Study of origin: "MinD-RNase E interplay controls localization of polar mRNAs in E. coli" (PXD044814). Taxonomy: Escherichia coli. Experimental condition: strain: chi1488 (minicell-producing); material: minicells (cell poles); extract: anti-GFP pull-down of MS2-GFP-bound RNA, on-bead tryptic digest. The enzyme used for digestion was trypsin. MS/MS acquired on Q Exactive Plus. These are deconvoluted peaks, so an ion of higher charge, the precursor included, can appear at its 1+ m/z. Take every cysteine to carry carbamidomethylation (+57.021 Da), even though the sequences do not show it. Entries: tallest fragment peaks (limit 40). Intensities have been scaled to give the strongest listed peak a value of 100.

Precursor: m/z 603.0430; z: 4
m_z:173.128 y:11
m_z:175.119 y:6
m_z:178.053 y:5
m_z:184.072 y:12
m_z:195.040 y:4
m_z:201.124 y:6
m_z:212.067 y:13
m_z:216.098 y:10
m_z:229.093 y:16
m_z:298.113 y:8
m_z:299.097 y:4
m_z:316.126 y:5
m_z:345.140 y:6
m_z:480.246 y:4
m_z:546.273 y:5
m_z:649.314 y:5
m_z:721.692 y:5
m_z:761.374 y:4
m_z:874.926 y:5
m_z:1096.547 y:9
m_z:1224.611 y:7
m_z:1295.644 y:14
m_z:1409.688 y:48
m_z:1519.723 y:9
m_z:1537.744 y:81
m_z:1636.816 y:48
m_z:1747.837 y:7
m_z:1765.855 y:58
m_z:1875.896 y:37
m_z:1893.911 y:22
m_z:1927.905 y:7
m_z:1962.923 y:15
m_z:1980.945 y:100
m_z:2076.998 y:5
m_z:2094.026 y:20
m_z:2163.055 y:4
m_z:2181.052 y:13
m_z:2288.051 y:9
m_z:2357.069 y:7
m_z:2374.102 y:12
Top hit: NNSLSQEVQNAQHQREELER
Confidence: confident, 99%
Modifications: none
Chemical formula: C96H157N35O38
Calculated mass: 2408.1429 Da
Share of listed intensity explained: 90%
From protein: Cell division protein ZapB (zapB, P0AF38)
Species: Escherichia coli
Order not fixed by the main ion series: Q14-E19
Fragment assignments:
175.119	y1
480.246	y7^2+
1096.547	y8
1224.611	y9
1295.644	y10
1409.688	y11
1537.744	y12
1636.816	y13
546.273	y13^3+
1765.855	y14
1893.911	y15
1980.945	y16
2094.026	y17
2181.052	y18
229.093	b2
316.126	b3
1519.723	y12-18
1747.837	y14-18
874.926	y14-17^2+
1875.896	y15-18
1962.923	y16-18
2076.998	y17-17
2163.055	y18-18
212.067	b2-17
298.113	b3-18
299.097	b3-17
173.128	int(SL-28)
201.124	int(SL)
216.098	int(SQ)
345.140	int(SQE)